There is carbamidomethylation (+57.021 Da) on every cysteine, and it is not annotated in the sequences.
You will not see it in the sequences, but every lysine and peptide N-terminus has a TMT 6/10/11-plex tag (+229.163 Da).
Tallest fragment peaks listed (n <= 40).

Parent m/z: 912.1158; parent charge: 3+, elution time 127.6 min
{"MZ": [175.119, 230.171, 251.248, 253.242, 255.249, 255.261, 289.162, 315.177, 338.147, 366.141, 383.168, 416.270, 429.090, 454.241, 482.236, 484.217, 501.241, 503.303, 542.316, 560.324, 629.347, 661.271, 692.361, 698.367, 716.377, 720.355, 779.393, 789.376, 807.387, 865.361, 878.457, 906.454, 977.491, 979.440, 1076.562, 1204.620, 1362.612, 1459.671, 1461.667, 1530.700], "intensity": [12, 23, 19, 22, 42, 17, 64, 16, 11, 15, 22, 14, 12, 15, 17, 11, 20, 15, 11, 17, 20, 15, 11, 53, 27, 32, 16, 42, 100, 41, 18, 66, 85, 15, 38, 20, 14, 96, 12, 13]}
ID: SVSGCSVAVQAPGGGNVLGFCPDGGR
Match probability: 0.99
Formula: C111[13C]4H185N34[15N]O38S2 | Mass error: +3.3 ppm | Explained intensity: 74% | Cleavages seen: 16 of 25 | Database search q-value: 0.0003 | Taxon: Cyprinodon variegatus | Neutral mass: 2733.326 Da
Explained peaks:
b6: 807.39
y15: 1459.67
b8: 977.49
b7: 906.45
y3: 289.16
b6-H2O: 789.38
y8: 865.36
b9: 1076.56
b5: 720.36
cleaved tag: 230.17
int PGGGN: 383.17
y5: 501.24
b10: 1204.62
a7: 878.46
int PGGGNV: 482.24
b4: 560.32
a6: 779.39
b3: 503.30
y6: 661.27
b2: 416.27
y14: 1362.61
y16: 1530.70
y1: 175.12
y5-NH3: 484.22
b4-H2O: 542.32
a5: 692.36

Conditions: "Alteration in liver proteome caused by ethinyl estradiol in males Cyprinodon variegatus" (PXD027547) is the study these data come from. Taxonomy: Cyprinodon variegatus. Sample details: run type: fraction series; material: liver; sex: male; TMT mix: 5 ethinyl estradiol 100 ng/L pools and 5 solvent control (DMSO) pools; time: 7 days exposure. The proteins were cleaved with trypsin. Data were collected on LTQ Orbitrap Elite.